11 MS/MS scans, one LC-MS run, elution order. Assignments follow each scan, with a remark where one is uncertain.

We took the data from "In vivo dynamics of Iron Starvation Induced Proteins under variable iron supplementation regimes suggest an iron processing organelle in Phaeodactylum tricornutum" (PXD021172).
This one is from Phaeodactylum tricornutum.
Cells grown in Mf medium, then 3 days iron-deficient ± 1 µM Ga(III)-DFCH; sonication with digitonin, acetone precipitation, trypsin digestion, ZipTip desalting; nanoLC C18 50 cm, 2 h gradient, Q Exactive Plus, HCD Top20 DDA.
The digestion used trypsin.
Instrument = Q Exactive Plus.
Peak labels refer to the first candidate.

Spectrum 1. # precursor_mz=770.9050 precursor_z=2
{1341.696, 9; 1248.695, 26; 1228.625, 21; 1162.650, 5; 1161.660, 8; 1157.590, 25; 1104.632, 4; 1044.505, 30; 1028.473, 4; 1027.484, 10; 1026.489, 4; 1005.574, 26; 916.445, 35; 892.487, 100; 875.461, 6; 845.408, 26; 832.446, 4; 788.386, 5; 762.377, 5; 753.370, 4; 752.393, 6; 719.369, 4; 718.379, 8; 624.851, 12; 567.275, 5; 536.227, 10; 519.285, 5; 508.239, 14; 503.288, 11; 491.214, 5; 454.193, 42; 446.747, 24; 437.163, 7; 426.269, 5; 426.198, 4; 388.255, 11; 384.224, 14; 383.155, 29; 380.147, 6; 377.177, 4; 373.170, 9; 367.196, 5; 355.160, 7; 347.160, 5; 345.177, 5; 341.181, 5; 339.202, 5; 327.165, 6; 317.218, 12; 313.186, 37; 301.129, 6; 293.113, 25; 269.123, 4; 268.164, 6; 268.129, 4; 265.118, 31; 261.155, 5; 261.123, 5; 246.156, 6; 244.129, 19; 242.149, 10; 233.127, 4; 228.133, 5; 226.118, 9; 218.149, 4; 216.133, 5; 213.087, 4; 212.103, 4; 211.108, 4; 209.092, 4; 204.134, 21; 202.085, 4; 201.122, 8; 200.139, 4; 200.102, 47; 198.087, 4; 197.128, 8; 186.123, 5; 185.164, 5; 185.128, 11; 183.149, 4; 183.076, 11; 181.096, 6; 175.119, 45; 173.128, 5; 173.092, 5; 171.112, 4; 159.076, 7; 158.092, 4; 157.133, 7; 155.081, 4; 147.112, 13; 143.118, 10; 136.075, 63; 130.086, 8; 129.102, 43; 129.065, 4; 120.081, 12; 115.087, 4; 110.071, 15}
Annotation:
  175.12 y_1+
  246.16 y_2+
  788.39 y_6+
  845.41 y_7+
  916.45 y_8+
  1044.51 y_9+
  1157.59 y_10+
  1228.63 y_11+
  200.10 b_2+
  313.19 b_3+
  384.22 b_4+
  158.09 y_1-NH3+
  1026.49 y_9-H2O+
  1027.48 y_9-NH3+
  183.08 b_2-NH3+
  367.20 b_4-NH3+
  426.27 internal-QLAL
First choice: AQLALQAGNE[Carbamidomethyl]ELAR
Conf.: 35%
Also possible: AQLALQAGNEE[Carbamidomethyl]LAR [35%]
Positional isomers that this scan does not fully resolve.

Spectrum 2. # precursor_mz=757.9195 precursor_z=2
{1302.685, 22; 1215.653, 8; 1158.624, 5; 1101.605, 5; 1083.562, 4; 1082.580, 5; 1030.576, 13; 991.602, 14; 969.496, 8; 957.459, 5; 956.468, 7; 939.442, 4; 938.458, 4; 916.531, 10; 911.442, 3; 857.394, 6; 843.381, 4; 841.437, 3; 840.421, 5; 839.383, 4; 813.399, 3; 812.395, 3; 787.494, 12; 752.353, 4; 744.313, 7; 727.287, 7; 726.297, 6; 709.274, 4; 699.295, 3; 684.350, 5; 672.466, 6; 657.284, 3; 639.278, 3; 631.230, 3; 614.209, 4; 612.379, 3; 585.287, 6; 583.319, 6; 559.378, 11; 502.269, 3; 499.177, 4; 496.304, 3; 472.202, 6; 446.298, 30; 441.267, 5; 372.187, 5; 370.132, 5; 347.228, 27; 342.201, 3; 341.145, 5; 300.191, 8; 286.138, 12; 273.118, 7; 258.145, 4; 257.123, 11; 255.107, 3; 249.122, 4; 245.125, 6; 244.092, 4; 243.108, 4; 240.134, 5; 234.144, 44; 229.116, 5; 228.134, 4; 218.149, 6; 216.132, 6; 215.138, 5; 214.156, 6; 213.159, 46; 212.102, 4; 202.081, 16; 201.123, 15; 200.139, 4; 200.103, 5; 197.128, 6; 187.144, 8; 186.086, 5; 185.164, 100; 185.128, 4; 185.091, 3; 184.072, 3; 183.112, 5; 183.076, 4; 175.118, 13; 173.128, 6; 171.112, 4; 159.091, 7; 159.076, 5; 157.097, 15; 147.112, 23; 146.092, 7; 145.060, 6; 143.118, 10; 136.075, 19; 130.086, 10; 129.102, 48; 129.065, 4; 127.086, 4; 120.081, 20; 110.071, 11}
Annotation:
  147.11 y_1+
  234.14 y_2+
  347.23 y_3+
  446.30 y_4+
  559.38 y_5+
  672.47 y_6+
  787.49 y_7+
  916.53 y_8+
  1030.58 y_9+
  1101.61 y_10+
  1158.62 y_11+
  1215.65 y_12+
  1302.69 y_13+
  213.16 b_2+
  300.19 b_3+
  843.38 b_9+
  956.47 b_10+
  129.10 y_1-H2O+
  130.09 y_1-NH3+
  216.13 y_2-H2O+
  938.46 b_10-H2O+
  939.44 b_10-NH3+
  185.16 a_2+
  129.07 internal-GA
  145.06 internal-SG
  173.13 internal-LS-CO
  183.11 internal-LS-H2O
  184.07 internal-SGG-H2O
  186.09 internal-AN
  201.12 internal-LS
  202.08 internal-SGG
  229.12 internal-DL
  240.13 internal-LSG-H2O
  243.11 internal-GAN
  244.09 internal-NE
  258.15 internal-LSG
  273.12 internal-SGGA
  342.20 internal-DLI
  441.27 internal-DLIV
  472.20 internal-NEDL
First choice: VLSGGANEDLIVISK
Conf.: 90%
Precursor mass error: -7.1 ppm | Organism: Phaeodactylum tricornutum

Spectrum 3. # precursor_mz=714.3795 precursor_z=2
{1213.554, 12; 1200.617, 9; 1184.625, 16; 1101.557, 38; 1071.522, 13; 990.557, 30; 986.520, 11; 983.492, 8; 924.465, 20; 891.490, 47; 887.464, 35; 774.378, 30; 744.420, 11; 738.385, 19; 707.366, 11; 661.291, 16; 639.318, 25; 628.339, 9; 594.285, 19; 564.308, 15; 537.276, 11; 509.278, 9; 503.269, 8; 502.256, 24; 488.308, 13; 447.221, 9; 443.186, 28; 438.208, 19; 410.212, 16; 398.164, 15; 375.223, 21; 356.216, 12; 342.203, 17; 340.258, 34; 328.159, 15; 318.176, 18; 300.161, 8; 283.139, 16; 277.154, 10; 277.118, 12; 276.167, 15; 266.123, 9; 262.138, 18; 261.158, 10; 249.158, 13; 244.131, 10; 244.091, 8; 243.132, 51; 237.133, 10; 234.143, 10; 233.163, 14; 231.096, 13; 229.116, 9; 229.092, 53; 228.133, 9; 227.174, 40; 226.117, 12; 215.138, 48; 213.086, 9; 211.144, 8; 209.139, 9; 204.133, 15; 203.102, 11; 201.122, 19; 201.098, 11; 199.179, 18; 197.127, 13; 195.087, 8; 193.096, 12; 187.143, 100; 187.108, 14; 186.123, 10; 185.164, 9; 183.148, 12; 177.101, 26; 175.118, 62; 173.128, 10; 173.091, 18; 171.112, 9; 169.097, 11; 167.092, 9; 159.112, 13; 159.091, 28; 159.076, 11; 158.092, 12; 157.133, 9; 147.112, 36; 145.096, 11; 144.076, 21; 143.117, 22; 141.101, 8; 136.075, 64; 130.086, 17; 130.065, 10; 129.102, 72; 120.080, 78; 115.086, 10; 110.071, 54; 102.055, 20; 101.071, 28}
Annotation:
  175.12 y_1+
  276.17 y_2+
  502.26 y_4+
  639.32 y_5+
  738.39 y_6+
  924.47 y_7+
  1071.52 y_8+
  1184.63 y_9+
  243.13 b_2+
  356.22 b_3+
  158.09 y_1-NH3+
  215.14 a_2+
  102.06 imm(E)
  110.07 imm(H)
  120.08 imm(F)
  159.09 imm(W)
First choice: IEIFWVHPETR with an M+1 precursor
Conf.: 98%
Organism: Phaeodactylum tricornutum

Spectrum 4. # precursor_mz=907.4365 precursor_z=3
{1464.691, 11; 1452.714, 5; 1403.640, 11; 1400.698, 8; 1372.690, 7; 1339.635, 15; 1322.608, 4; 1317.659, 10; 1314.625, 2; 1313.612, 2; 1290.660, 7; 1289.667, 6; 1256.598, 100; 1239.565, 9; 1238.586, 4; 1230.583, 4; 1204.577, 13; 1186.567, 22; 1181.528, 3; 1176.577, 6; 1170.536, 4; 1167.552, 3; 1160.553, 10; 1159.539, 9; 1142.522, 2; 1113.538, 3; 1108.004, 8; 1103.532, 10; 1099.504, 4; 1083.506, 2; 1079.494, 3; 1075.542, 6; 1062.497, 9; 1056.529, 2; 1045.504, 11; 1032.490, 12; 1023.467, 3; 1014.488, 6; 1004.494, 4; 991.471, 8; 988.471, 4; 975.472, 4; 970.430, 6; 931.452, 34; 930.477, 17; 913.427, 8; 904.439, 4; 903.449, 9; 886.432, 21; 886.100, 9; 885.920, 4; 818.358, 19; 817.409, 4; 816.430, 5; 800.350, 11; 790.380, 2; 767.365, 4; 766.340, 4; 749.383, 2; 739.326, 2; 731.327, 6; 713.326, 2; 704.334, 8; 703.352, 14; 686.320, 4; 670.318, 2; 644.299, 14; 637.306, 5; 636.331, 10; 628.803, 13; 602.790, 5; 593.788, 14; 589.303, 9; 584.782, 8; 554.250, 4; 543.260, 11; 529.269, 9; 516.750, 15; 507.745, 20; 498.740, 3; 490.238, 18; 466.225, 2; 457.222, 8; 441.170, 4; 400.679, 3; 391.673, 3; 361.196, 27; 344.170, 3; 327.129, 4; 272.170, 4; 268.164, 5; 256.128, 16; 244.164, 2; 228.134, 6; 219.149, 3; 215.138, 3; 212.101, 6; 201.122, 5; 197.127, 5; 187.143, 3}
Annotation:
  361.20 y_2+
  490.24 y_3+
  589.30 y_4+
  703.35 y_5+
  816.43 y_6+
  930.48 y_7+
  1045.50 y_8+
  1159.54 y_9+
  1256.60 y_10+
  628.80 y_10++
  1403.64 y_11+
  529.27 b_4+
  644.30 b_5+
  731.33 b_6+
  818.36 b_7+
  931.45 b_8+
  466.23 b_8++
  1032.49 b_9+
  516.75 b_9++
  1103.53 b_10+
  1204.58 b_11+
  602.79 b_11++
  1317.66 b_12+
  1464.69 b_13+
  344.17 y_2-NH3+
  686.32 y_5-NH3+
  1142.52 y_9-NH3+
  1238.59 y_10-H2O+
  1239.57 y_10-NH3+
  1339.64 y_11-CH4SO+
  1452.71 y_12-CH4SO+
  886.43 y_15-H2O++
  713.33 b_6-H2O+
  800.35 b_7-H2O+
  400.68 b_7-H2O++
  913.43 b_8-H2O+
  457.22 b_8-H2O++
  1014.49 b_9-H2O+
  507.75 b_9-H2O++
  543.26 b_10-H2O++
  1186.57 b_11-H2O+
  593.79 b_11-H2O++
  1400.70 b_13-CH4SO+
  903.45 a_8+
  1004.49 a_9+
  1176.58 a_11+
  1289.67 a_12+
  886.10 precursor-CH4SO+++
  187.14 internal-LT-CO
  197.13 internal-LT-H2O
  201.12 internal-LS
  212.10 internal-PN
  215.14 internal-LT
  228.13 internal-NL
  327.13 internal-PND
  441.17 internal-PNDN
  554.25 internal-PNDNL
  1290.66 a_12+ isotope
First choice: [Carbamidomethyl]-RLSDDSSLTATLM[Oxidation]PNDNLNVEWR
Conf.: 40%
Also possible: RLSD[Carbamidomethyl]DSSLTATLM[Oxidation]PNDNLNVEWR [30%]
Positional isomers that this scan does not fully resolve.

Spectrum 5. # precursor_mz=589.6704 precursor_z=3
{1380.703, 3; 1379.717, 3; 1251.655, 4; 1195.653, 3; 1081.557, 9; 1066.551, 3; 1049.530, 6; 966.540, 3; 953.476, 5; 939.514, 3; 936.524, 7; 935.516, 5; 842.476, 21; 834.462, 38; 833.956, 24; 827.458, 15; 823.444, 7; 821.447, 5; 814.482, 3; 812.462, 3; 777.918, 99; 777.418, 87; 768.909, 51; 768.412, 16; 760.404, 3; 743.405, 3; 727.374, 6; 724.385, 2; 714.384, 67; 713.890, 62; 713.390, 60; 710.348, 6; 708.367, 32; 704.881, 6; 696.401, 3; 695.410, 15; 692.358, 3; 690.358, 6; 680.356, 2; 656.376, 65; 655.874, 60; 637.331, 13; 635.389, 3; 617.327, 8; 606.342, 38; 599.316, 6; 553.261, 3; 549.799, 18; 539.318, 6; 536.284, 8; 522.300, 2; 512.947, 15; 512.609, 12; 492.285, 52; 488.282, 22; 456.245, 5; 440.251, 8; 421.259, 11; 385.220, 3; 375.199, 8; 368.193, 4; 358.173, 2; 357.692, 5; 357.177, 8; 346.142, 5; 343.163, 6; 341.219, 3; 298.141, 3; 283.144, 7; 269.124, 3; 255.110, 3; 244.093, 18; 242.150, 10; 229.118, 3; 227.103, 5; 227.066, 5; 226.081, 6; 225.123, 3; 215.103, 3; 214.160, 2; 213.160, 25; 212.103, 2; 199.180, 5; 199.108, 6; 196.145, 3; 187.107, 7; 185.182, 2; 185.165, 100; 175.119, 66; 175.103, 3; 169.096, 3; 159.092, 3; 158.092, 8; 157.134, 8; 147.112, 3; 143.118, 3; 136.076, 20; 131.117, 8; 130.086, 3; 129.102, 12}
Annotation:
  175.12 y_1+
  375.20 y_3+
  488.28 y_4+
  617.33 y_5+
  714.38 y_6+
  357.69 y_6++
  827.46 y_7+
  492.29 y_8++
  549.80 y_9++
  606.34 y_10++
  655.87 y_11++
  713.39 y_12++
  777.42 y_13++
  833.96 y_14++
  213.16 b_2+
  341.22 b_3+
  456.25 b_4+
  696.40 b_12++
  158.09 y_1-NH3+
  358.17 y_3-NH3+
  599.32 y_5-H2O+
  966.54 y_8-NH3+
  1081.56 y_9-NH3+
  704.88 y_12-NH3++
  768.41 y_13-H2O++
  768.91 y_13-NH3++
  185.17 a_2+
  187.11 internal-DV-CO
  199.11 internal-PE-CO
  215.10 internal-DV
  227.10 internal-PE
  229.12 internal-LD
  242.15 internal-LQ
  244.09 internal-QD
  343.16 internal-QDV
  357.18 internal-LQD
  385.22 internal-LDR
  656.38 y_11++ isotope
  713.89 y_12++ isotope
  777.92 y_13++ isotope
  834.46 y_14++ isotope
First choice: VLQDVLDRLPELAER with an M+1 precursor
Conf.: 90%
Organism: Phaeodactylum tricornutum

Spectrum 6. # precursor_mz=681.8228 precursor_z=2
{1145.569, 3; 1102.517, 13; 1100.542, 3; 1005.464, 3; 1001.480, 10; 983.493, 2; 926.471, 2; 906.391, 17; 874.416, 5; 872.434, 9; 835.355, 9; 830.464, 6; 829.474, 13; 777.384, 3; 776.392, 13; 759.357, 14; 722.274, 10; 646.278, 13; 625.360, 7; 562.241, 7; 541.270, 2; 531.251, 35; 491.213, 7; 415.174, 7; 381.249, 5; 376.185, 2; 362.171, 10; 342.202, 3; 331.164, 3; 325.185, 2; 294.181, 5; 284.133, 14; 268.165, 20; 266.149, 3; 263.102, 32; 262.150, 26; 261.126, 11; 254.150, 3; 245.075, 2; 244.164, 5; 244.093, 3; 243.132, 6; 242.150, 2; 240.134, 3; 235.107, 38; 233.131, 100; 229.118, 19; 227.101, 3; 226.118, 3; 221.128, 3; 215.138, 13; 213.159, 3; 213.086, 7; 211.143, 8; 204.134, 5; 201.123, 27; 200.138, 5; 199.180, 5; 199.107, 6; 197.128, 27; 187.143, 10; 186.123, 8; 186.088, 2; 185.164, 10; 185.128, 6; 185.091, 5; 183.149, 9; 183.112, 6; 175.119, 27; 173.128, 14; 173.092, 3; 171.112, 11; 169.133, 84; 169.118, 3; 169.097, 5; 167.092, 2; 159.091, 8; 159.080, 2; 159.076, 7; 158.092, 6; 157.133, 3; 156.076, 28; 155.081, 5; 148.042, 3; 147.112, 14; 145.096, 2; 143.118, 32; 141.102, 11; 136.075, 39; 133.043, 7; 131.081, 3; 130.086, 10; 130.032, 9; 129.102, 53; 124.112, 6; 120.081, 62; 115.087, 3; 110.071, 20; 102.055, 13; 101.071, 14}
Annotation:
  156.08 y_1+
  284.13 y_3+
  415.17 y_4+
  562.24 y_5+
  722.27 y_6+
  835.36 y_7+
  906.39 y_8+
  1005.46 y_9+
  1102.52 y_10+
  261.13 b_2+
  197.13 b_2-CH4SO+
  294.18 b_3-CH4SO+
  233.13 a_2+
  268.17 internal-PVA
  381.25 internal-LPVA
  110.07 imm(H)
  120.08 imm(F)
  133.04 imm(C(cam))
First choice: M[Oxidation]LPVALC[Carbamidomethyl]FMGAH
Conf.: 98%
Precursor mass error: +1.2 ppm | Organism: Phaeodactylum tricornutum | Cleavage: one end was not made by the enzyme

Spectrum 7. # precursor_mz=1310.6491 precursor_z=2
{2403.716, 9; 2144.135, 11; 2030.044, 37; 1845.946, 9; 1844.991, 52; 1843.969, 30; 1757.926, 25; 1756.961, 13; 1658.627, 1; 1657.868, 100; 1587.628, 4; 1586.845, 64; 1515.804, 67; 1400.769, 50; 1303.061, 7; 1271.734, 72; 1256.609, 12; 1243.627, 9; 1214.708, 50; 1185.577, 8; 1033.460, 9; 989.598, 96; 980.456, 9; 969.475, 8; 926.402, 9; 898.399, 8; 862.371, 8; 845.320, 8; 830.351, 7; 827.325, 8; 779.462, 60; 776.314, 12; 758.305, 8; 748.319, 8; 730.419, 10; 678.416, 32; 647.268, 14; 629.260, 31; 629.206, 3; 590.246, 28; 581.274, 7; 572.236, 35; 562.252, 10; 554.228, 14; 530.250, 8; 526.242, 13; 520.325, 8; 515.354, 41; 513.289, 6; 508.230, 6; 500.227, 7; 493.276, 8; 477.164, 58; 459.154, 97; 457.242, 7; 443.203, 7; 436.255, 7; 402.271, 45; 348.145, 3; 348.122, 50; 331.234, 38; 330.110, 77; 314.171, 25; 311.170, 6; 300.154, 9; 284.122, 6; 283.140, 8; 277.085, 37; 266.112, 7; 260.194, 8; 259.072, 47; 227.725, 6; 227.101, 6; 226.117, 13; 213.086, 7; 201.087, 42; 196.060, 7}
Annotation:
  260.19 y_2+
  331.23 y_3+
  402.27 y_4+
  515.35 y_5+
  678.42 y_6+
  779.46 y_7+
  989.60 y_9+
  1214.71 y_11+
  1271.73 y_12+
  1400.77 y_13+
  1515.80 y_14+
  1586.85 y_15+
  1657.87 y_16+
  1756.96 y_17+
  1843.97 y_18+
  2030.04 y_20+
  277.09 b_2+
  348.12 b_3+
  477.16 b_4+
  590.25 b_5+
  647.27 b_6+
  776.31 b_7+
  1033.46 b_10+
  213.09 b_2-CH4SO+
  259.07 b_2-H2O+
  284.12 b_3-CH4SO+
  330.11 b_3-H2O+
  459.15 b_4-H2O+
  572.24 b_5-H2O+
  629.26 b_6-H2O+
  758.31 b_7-H2O+
  845.32 b_8-H2O+
  562.25 a_5+
  748.32 a_7+
  201.09 internal-AE
  226.12 internal-PQ
  283.14 internal-GPQ
  300.15 internal-ELG
  314.17 internal-AEL
  436.26 internal-PQPI
First choice: EM[Oxidation]AELGESVAADEGPQPITYLAALK with an M+1 precursor
Conf.: 99%
Organism: Phaeodactylum tricornutum

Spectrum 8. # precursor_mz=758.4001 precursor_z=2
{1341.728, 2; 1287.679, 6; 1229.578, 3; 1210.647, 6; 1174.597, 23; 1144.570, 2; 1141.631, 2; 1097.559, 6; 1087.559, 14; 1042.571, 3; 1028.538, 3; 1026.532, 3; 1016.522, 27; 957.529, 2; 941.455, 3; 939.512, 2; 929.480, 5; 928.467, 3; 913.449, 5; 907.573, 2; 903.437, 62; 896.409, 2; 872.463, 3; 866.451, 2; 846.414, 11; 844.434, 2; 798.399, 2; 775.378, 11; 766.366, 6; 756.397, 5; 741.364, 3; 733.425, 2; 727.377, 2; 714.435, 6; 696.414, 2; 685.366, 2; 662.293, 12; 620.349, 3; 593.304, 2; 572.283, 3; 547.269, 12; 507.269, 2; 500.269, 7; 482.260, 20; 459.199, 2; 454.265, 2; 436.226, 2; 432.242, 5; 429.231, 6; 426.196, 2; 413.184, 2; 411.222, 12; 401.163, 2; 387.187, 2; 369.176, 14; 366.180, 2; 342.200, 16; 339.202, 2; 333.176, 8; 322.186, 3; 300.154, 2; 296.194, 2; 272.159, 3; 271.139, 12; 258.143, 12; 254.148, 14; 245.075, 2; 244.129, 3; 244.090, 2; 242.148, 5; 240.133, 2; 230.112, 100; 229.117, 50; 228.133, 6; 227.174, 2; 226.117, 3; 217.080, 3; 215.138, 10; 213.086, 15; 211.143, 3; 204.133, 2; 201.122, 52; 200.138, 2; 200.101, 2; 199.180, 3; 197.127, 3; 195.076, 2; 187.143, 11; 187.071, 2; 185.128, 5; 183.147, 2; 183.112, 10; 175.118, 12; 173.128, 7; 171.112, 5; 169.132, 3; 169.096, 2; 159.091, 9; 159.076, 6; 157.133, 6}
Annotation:
  333.18 y_2+
  432.24 y_3+
  547.27 y_4+
  662.29 y_5+
  775.38 y_6+
  846.41 y_7+
  903.44 y_8+
  1016.52 y_9+
  1087.56 y_10+
  1174.60 y_11+
  1287.68 y_12+
  229.12 b_2+
  342.20 b_3+
  429.23 b_4+
  500.27 b_5+
  411.22 b_4-H2O+
  482.26 b_5-H2O+
  201.12 a_2+
  157.13 internal-AI-CO
  159.08 internal-SA
  171.11 internal-IG
  185.13 internal-AI
  199.18 internal-IL-CO
  227.17 internal-IL
  242.15 internal-AIG
  254.15 internal-LSA-H2O
  272.16 internal-LSA
  300.15 internal-ALD
  401.16 internal-DVE[Carbamidomethyl]
First choice: DILSAIGALDDVE[Carbamidomethyl]K
Conf.: 65%
Also possible: DILSAIGALDDVEK[Carbamidomethyl] [10%]
Positional isomers that this scan does not fully resolve.

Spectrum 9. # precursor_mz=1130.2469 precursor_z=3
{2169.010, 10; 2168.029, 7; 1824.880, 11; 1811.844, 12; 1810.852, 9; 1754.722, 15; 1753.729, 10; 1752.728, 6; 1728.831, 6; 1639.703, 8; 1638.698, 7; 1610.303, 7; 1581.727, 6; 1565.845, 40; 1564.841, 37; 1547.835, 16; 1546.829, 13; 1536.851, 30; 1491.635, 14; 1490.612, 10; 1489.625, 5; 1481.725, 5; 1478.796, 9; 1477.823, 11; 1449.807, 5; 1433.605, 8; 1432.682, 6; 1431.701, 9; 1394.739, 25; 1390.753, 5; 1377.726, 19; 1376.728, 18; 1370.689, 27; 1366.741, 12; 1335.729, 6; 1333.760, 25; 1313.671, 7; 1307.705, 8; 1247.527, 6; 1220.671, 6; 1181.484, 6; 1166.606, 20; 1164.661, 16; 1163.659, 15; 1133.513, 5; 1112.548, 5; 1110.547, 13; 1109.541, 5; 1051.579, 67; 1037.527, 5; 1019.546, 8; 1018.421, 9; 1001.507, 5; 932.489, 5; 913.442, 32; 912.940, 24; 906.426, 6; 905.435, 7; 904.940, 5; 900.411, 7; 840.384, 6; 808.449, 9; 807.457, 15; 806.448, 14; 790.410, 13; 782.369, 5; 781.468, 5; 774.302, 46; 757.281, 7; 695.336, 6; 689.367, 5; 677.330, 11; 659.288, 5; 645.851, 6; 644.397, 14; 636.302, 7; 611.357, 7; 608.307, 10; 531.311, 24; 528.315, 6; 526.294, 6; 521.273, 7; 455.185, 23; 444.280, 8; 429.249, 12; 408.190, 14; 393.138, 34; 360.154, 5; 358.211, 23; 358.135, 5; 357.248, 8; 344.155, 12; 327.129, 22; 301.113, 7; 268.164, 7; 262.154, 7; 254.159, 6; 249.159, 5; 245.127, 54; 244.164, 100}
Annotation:
  244.16 y_2+
  357.25 y_3+
  444.28 y_4+
  531.31 y_5+
  644.40 y_6+
  807.46 y_7+
  1051.58 y_9+
  526.29 y_9++
  1166.61 y_10+
  1313.67 y_11+
  1370.69 y_12+
  1824.88 y_16+
  912.94 y_16++
  268.16 b_3+
  528.32 b_5+
  781.47 b_7+
  1333.76 b_12+
  1564.84 b_15+
  1481.73 y_13-NH3+
  1546.83 b_15-H2O+
  1001.51 b_19-NH3++
  1536.85 a_15+
  327.13 internal-PGD[Carbamidomethyl]
  358.14 internal-GD[Carbamidomethyl]Q
  358.21 internal-PFL
  360.15 internal-FDP
  408.19 internal-PFY
  455.19 internal-PGD[Carbamidomethyl]Q
  521.27 internal-PFYL
  608.31 internal-PFYLS
  695.34 internal-PFYLSS
  913.44 y_16++ isotope
  1547.84 b_15-H2O+ isotope
  1565.85 b_15+ isotope
First choice: AVPFLPRPINLDGSSPGD[Carbamidomethyl]QGFDPFYLSSIPK
Conf.: 70%

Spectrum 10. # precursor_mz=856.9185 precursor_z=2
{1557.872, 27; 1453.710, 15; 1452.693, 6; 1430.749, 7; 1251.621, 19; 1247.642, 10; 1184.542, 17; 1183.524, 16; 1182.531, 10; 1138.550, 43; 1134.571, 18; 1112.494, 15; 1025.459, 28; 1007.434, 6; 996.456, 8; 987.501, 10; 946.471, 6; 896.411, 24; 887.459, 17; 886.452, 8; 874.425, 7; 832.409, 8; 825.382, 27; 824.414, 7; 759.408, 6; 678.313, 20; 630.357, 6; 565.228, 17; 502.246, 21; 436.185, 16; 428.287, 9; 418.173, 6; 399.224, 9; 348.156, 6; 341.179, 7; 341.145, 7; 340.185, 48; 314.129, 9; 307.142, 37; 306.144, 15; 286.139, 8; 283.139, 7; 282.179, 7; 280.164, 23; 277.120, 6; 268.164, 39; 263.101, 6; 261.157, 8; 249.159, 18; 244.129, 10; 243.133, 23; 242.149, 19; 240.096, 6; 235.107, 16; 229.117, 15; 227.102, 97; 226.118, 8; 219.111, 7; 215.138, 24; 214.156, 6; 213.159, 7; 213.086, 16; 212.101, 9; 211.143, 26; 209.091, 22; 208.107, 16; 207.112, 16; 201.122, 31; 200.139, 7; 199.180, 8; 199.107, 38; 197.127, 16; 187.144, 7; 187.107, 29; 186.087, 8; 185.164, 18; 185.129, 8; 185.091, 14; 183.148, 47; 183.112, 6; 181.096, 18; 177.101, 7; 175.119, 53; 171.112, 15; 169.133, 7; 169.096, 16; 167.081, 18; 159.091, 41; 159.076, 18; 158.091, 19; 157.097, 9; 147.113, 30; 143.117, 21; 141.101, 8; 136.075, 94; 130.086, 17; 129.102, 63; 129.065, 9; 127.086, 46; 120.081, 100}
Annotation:
  147.11 y_1+
  307.14 y_2+
  436.19 y_3+
  565.23 y_4+
  678.31 y_5+
  825.38 y_6+
  896.41 y_7+
  1025.46 y_8+
  1138.55 y_9+
  1251.62 y_10+
  235.11 b_2+
  887.46 b_8+
  129.10 y_1-H2O+
  130.09 y_1-NH3+
  418.17 y_3-H2O+
  1007.43 y_8-H2O+
  207.11 a_2+
  340.19 internal-PEI
  348.16 internal-EAF
  120.08 imm(F)
First choice: FSPEIIEAFIEEC[Carbamidomethyl]K with an M+1 precursor
Conf.: 99%
Organism: Phaeodactylum tricornutum

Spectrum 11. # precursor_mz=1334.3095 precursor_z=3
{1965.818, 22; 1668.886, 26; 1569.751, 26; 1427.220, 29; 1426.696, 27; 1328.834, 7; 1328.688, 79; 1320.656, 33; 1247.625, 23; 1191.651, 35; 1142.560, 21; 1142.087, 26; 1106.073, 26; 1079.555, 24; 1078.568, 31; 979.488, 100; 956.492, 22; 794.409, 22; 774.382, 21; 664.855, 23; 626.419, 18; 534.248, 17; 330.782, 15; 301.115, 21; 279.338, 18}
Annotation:
  794.41 y_8+
  979.49 y_10+
  1078.57 y_11+
  1191.65 y_12+
  1328.69 y_13+
  664.86 y_13++
  1668.89 y_16+
  956.49 y_19++
  1106.07 y_22++
  1426.70 y_28++
  1569.75 y_31++
First choice: AEVDGQDFTNANVELDANNAGADLNIHLVANAGSAFSVR with an M+1 precursor
Conf.: 85%
Organism: Phaeodactylum tricornutum